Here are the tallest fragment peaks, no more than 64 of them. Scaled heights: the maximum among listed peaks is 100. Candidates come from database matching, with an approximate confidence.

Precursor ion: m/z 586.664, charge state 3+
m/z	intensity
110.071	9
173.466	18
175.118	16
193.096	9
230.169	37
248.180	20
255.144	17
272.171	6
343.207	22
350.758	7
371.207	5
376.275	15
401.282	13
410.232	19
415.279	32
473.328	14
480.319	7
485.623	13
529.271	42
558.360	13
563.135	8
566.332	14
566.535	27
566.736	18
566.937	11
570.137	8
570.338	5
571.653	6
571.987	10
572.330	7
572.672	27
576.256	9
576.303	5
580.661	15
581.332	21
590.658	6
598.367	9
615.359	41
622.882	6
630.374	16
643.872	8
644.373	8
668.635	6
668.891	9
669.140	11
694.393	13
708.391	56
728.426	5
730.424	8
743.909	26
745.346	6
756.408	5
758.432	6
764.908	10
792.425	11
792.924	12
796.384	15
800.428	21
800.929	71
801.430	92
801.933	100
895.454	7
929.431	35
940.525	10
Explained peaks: y1 (175.118); tag ion (230.169); y2-NH3 (255.144); y2 (272.171); y3 (343.207); b2++ (350.758); b3++ (415.279); y5 (529.271); parent-H2O+++ (580.661); b7++ (615.359); b8++ (643.872); b8++ 13C (644.373); b9++ (708.391); b10++ (743.909); y7 (745.346); y9 (929.431)
ID: [TMT6plex]-LK[TMT6plex]EPSTDGEAPR
Chance of being right: 99%
Modifications: a TMT 6/10/11-plex tag on the N-terminus and a TMT 6/10/11-plex tag on K2
Cleavages seen: 8 of 11
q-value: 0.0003
Protein match: Transcriptional regulatory protein RXT2 N-terminal domain-containing protein (CTHT_0040860, G0SA35)
Protein's organism: Chaetomium thermophilum
Residues the ladder does not order: L1-K2, P4-S5, T6-D7

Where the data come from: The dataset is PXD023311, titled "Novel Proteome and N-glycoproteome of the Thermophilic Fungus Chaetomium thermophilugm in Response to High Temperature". The specimen is from Thermochaetoides thermophila. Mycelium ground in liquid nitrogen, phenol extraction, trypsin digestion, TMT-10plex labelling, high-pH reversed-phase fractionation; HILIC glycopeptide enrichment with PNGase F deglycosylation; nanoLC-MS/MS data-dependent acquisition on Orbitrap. Sample conditions: strain: CGMCC 3.17990; material: mycelium; medium: CCM medium; time: 3 days growth; temperature: 30, 50 and 55 °C mixed in one TMT set; fraction: 12. Proteins were cut into peptides with trypsin. Instrument: Q Exactive Plus, HCD.